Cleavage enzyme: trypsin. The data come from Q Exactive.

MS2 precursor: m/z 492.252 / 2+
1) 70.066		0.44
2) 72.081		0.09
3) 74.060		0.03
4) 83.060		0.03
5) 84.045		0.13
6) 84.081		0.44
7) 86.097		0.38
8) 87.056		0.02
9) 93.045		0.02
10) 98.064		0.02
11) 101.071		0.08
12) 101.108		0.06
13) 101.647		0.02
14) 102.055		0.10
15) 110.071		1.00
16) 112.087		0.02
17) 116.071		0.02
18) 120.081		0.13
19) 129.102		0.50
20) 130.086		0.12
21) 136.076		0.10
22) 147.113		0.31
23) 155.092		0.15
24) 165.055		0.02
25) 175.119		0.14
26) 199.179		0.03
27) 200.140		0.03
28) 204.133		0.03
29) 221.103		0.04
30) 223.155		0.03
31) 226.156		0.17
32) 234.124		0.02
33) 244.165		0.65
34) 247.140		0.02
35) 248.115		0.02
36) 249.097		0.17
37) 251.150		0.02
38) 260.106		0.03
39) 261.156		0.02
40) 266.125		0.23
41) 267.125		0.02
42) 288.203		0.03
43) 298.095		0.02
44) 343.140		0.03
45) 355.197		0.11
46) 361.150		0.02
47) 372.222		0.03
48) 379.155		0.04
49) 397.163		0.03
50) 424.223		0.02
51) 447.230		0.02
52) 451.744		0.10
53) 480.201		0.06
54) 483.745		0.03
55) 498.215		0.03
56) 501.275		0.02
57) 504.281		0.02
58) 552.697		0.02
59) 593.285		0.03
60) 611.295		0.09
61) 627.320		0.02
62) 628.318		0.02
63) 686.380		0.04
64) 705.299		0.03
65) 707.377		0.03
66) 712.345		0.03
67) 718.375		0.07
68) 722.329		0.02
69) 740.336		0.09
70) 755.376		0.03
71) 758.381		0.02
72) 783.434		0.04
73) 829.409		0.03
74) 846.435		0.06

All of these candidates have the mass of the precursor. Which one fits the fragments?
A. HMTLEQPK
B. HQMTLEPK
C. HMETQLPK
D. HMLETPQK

Option B.

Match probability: 99%
Assigned peaks:
| m/z | ion |
|---|---|
| 70.066 | immonium P |
| 74.060 | immonium T |
| 84.045 | immonium E-H2O |
| 84.081 | immonium K-NH3 |
| 86.097 | immonium L/I |
| 101.071 | immonium Q |
| 101.108 | immonium K |
| 102.055 | immonium E |
| 110.071 | immonium H |
| 129.102 | y1-H2O |
| 130.086 | y1-NH3 |
| 147.113 | y1 |
| 226.156 | y2-H2O |
| 244.165 | y2 |
| 248.115 | b2-H2O |
| 249.097 | b2-NH3 |
| 260.106 | QM internal |
| 266.125 | b2 |
| 355.197 | y3-H2O |
| 379.155 | b3-H2O |
| 397.163 | b3 |
| 480.201 | b4-H2O |
| 483.745 | precursor-NH3++ |
| 498.215 | b4 |
| 593.285 | b5-H2O |
| 611.295 | b5 |
| 712.345 | a6 |
| 718.375 | y6 |
| 722.329 | b6-H2O |
| 740.336 | b6 |
| 829.409 | y7-NH3 |
| 846.435 | y7 |